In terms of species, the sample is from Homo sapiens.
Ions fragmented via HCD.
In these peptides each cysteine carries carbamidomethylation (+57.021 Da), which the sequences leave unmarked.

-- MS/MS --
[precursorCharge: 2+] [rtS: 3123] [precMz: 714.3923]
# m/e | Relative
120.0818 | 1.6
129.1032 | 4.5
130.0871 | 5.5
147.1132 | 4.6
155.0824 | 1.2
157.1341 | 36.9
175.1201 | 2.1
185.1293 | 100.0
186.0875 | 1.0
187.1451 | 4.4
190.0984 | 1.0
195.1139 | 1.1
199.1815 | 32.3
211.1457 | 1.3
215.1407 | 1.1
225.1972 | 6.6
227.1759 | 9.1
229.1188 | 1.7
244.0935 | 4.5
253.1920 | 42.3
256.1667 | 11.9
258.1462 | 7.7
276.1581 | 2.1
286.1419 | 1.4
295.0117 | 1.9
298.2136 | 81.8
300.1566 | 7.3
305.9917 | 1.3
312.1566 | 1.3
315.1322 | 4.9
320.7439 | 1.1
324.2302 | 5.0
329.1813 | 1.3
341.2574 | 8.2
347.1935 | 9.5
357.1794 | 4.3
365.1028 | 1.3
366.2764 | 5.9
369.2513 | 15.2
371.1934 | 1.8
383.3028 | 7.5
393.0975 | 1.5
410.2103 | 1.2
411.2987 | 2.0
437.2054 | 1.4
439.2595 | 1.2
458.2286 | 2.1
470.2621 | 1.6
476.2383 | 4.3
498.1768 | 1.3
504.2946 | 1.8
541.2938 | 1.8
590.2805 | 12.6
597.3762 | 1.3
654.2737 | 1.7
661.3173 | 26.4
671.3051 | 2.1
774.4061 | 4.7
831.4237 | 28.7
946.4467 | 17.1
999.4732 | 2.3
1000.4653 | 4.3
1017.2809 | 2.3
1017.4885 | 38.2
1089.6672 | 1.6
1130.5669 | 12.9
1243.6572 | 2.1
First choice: IALIADGLANEAEK (confident, 99%)
PTMs: none | Molecular formula: C62H106N16O22 | Calculated mass: 1426.7668 Da | Error: +2.3 ppm | Taxon: Homo sapiens | Neutral mass: 1426.770 Da
Peak identities:
129.1032	y1-H2O
130.0871	y1-NH3
147.1132	y1
157.1341	a2
185.1293	b2
186.0875	int(AN)
199.1815	int(LI-CO)
227.1759	int(LI)
244.0935	int(NE)
258.1462	y2-H2O
276.1581	y2
286.1419	int(DGL)
298.2136	b3
300.1566	int(IAD)
315.1322	int(ANE)
329.1813	y3-H2O
347.1935	y3
357.1794	int(IADG)
369.2513	int(ALIA)
383.3028	a4
411.2987	b4
458.2286	y4-H2O
476.2383	y4
590.2805	y5
661.3173	y6
774.4061	y7
831.4237	y8
946.4467	y9
999.4732	y10-H2O
1000.4653	y10-NH3
1017.4885	y10
1130.5669	y11
1243.6572	y12